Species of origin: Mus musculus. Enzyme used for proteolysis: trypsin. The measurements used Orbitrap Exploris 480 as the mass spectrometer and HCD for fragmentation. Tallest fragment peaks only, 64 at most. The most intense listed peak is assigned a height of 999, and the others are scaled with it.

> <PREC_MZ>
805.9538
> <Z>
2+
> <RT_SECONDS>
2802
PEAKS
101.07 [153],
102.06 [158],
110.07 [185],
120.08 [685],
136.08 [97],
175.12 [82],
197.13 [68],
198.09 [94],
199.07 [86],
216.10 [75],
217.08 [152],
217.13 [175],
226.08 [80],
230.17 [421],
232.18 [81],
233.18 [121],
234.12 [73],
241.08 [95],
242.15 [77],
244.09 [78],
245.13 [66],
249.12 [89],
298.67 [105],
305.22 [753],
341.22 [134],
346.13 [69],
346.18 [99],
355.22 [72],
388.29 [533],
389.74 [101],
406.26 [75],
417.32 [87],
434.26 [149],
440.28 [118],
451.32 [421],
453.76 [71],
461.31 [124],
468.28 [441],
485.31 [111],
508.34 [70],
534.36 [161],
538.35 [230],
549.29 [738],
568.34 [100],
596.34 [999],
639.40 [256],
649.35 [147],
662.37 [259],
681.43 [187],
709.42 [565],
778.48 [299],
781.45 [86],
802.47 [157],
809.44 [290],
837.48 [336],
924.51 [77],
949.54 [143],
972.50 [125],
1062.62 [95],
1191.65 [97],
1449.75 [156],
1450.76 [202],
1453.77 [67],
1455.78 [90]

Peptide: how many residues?
Its length is 8 residues.

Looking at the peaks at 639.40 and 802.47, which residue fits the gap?
Difference 163.07, in line with tyrosine (Y) (residue mass 163.06).

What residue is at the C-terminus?
Lysine, written K.

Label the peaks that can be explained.
y1 451.32 | y2 538.35 | y3 639.40 | y4 802.47 | y5 949.54 | y6 1062.62 | b1 434.26 | b2 549.29 | b3 662.37 | b4 809.44 | b5 972.50 | a1 406.26 | a4 781.45 | immonium E 102.06 | immonium F 120.08 | immonium Y 136.08 | intact tag 305.22

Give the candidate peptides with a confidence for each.
(+304.21)-EDIFYTSK(+304.21)
Estimated confidence: very high

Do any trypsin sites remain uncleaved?
No missed sites.

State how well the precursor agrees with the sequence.
Using the theoretical m/z of 805.9497, one obtains an error of +5.1 ppm.

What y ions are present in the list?
y1, y2, y3, y4, y5 and y6.

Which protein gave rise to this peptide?
Aldo-keto reductase family 1 member C21 (Akr1c21, Q91WR5), residues 77 to 84 (other genes whose proteins hold it: 4).